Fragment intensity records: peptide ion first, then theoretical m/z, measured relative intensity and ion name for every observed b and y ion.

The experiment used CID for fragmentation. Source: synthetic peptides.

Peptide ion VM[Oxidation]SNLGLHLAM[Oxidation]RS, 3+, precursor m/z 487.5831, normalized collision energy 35
247.111 (0.10) b2
334.143 (0.03) b3
409.186 (0.02) y3
422.229 (0.02) y7^2
434.721 (0.09) b8^2
450.740 (0.08) y8^2
480.223 (0.06) y4
507.282 (0.05) y9^2
564.303 (0.09) y10^2
593.308 (0.10) y5
607.819 (1.00) y11^2
618.292 (0.04) b6
681.337 (0.47) y12^2
730.366 (0.04) y6
731.376 (0.02) b7
900.472 (0.01) y8

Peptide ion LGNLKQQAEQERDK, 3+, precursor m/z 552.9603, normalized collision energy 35
171.113 (0.01) b2
262.140 (0.01) y2
327.700 (0.01) b6^2
338.175 (0.03) y5^2
391.730 (0.01) b7^2
402.696 (0.02) y6^2
418.241 (0.07) y3
427.248 (0.02) b8^2
438.215 (0.06) y7^2
491.769 (0.02) b9^2
502.244 (0.04) y8^2
526.335 (0.09) b5
566.273 (0.10) y9^2
620.320 (0.02) b11^2
630.321 (0.02) y10^2
654.393 (0.12) b6
675.342 (0.10) y5
698.371 (0.04) b12^2
743.884 (0.23) y12^2
755.884 (0.14) b13^2
772.395 (1.00) y13^2
782.452 (0.02) b7
804.385 (0.07) y6
853.489 (0.02) b8
875.422 (0.05) y7
982.532 (0.01) b9
1003.480 (0.01) y8

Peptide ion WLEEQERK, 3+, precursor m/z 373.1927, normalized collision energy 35
152.111 (0.07) y2^2
280.661 (0.07) y4^2
300.171 (0.05) b2
303.214 (0.03) y2
345.182 (0.09) y5^2
409.704 (0.47) y6^2
432.257 (0.02) y3
466.246 (1.00) y7^2
486.233 (0.03) b7^2
558.256 (0.01) b4

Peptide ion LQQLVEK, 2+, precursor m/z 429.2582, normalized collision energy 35
147.113 (0.04) y1
242.150 (0.42) b2
276.155 (0.09) y2
370.208 (0.07) b3
372.716 (0.11) y6^2
375.224 (0.08) y3
483.293 (0.04) b4
488.308 (0.15) y4
582.361 (0.06) b5
616.366 (1.00) y5
711.404 (0.05) b6
744.425 (0.12) y6

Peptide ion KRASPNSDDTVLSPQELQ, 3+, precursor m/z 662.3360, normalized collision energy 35
260.160 (0.02) y2
536.755 (0.01) b10^2
586.289 (0.05) b11^2
614.314 (0.01) y5
642.831 (0.17) b12^2
686.347 (0.11) b13^2
701.346 (0.05) y6
798.902 (0.07) b15^2
814.430 (0.02) y7
856.427 (0.02) b8
863.424 (0.33) b16^2
919.966 (1.00) b17^2
928.953 (0.06) y17^2

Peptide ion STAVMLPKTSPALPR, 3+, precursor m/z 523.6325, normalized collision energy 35
189.087 (0.08) b2
260.124 (0.07) b3
272.172 (0.02) y2
277.176 (0.22) y5^2
320.692 (0.03) y6^2
359.193 (0.12) b4
385.256 (0.04) y3
414.736 (0.03) b8^2
435.264 (0.01) y8^2
456.293 (0.06) y4
465.260 (0.02) b9^2
483.790 (0.29) y9^2
490.233 (0.10) b5
508.776 (0.13) b10^2
540.332 (0.22) y10^2
553.346 (0.19) y5
557.302 (0.01) b11^2
592.821 (0.02) b12^2
603.317 (0.07) b6
605.852 (0.44) y11^2
640.378 (0.02) y6
649.363 (0.01) b13^2
655.387 (0.32) y12^2
690.905 (1.00) y13^2
697.889 (0.04) b14^2
700.370 (0.02) b7
741.425 (0.02) y7
828.465 (0.18) b8
929.512 (0.02) b9
1016.544 (0.07) b10

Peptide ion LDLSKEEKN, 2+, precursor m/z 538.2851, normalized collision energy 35
229.118 (0.14) b2
261.156 (0.05) y2
342.202 (0.10) b3
367.688 (0.05) y6^2
390.198 (0.10) y3
424.230 (1.00) y7^2
429.234 (0.10) b4
472.258 (0.33) b8^2
481.743 (0.52) y8^2
519.241 (0.14) y4
557.329 (0.05) b5
647.336 (0.10) y5
686.372 (0.62) b6
734.368 (0.33) y6
815.415 (0.19) b7
847.452 (0.19) y7
943.509 (0.19) b8